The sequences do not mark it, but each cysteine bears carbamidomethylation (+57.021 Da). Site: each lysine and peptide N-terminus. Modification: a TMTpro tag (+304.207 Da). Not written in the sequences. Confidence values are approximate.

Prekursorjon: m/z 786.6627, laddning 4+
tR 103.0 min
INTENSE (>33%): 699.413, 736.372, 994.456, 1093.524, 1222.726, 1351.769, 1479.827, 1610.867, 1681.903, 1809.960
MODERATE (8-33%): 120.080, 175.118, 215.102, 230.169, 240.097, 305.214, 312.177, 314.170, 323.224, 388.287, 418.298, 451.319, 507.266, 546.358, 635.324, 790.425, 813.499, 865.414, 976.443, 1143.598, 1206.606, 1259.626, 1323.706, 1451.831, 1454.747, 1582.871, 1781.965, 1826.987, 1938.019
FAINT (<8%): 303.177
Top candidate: LQEDKEQMAQQLVEETQGFQR - very strong, 99%
Modified residues: only the fixed ones | Formula: C122[13C]14H221N33[15N]4O45S | Calculated mass: 3142.6214 Da | Precursor mass error: +0.1 ppm | Intensity explained: 82% | Bonds covered: 18 of 20 | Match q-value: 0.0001 | Source protein: Plectin (Plec, Q9QXS1) | Taxon: Mus musculus | Observed mass: 3142.622 Da | Residues whose order the peaks leave open: E3-D4, G18-F19
Identified fragments: y(1) at 175.118, y(2) at 303.177, y(4) at 507.266, y(5) at 635.324, y(6) at 736.372, y(7) at 865.414, y(8) at 994.456, y(9) at 1093.524, y(10) at 1206.606, b(1) at 418.298, b(2) at 546.358, b(4) at 790.425, b(5) at 1222.726, b(6) at 1351.769, b(7) at 1479.827, b(8) at 1610.867, b(9) at 1681.903, b(10) at 1809.960, b(11) at 1938.019, y(8)-H2O at 976.443, a(7) at 1451.831, a(8) at 1582.871, a(10) at 1781.965, imm F at 120.080, cleaved tag at 305.214

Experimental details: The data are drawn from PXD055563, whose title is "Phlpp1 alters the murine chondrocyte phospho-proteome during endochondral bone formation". The material is from Mus musculus. Sample details: material: chondrocytes; extract: total protein (unenriched); fraction: 11. Proteolysis was carried out with trypsin. The measurements were made on Orbitrap Fusion Lumos.